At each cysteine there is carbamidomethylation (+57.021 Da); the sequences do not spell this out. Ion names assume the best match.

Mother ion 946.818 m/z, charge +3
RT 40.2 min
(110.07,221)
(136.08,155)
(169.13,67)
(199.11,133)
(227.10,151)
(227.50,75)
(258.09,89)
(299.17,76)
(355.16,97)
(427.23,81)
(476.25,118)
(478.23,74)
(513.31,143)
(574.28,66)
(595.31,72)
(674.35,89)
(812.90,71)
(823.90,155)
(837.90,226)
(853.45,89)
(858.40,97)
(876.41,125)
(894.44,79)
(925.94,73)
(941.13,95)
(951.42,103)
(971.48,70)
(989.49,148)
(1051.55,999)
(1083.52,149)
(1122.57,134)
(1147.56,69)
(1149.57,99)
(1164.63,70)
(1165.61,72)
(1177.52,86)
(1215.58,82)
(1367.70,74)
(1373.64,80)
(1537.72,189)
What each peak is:
- H immonium, 110.07
- internal PT, 199.11
- y7++, 427.23
- b5-H2O, 476.25
- y4, 513.31
- b11-H2O++, 574.28
- b6, 595.31
- b7-H2O, 674.35
- b16++, 837.90
- y7, 853.45
- b17++, 894.44
- p-NH3+++, 941.13
- y9, 1051.55
- y20++, 1122.57
- b11-H2O, 1147.56
- y10, 1164.63
- b15, 1537.72
Match: [Gln->pyro-Glu]-QLPTATPDKTEVTGDHIPTPQDLPQR (0.60)

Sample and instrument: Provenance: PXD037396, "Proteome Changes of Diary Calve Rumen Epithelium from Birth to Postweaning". Species sampled: Bos taurus. Recorded for this sample: strain: Holstein; material: rumen epithelium. Cleaved with trypsin. Fragmentation by HCD; spectra measured on Q Exactive HF.